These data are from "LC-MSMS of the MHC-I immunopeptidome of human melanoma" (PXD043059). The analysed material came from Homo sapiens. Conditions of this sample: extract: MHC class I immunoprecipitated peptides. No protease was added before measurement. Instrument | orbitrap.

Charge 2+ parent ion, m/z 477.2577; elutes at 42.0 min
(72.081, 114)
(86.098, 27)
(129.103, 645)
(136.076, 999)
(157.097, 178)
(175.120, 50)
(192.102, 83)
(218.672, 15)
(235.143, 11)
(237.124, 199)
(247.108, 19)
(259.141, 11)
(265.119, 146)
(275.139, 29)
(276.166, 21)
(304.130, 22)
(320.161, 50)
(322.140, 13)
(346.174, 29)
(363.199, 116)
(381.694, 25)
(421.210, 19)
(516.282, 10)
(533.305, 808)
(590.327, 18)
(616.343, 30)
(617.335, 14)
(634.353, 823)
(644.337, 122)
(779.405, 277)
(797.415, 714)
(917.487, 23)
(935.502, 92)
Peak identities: {"y1": 175.120, "y2": 276.166, "y3": 363.199, "y5": 533.305, "y6": 634.353, "y7": 797.415, "b2": 157.097, "b3": 320.161, "b4": 421.210, "y2-NH3": 259.141, "y3-NH3": 346.174, "y5-NH3": 516.282, "y6-H2O": 616.343, "a2": 129.103, "int YT-CO": 237.124, "int YT-H2O": 247.108, "int YT": 265.119, "int YTG-H2O": 304.130, "int YTG": 322.140, "V immonium": 72.081, "L/I immonium": 86.098, "Y immonium": 136.076}
Suggested sequence: GVYTGLSTR [very high]
Calculated mass: 952.4978 Da; Mass error: +3.2 ppm; Share of listed intensity explained: 88%; Bond coverage: 6 of 8; Protein: High affinity immunoglobulin epsilon receptor subunit gamma (FCER1G, P30273); Position in protein: 63-71; Species: Homo sapiens; Observed mass: 952.501 Da; Order taken from the database: G1-V2, G5-L6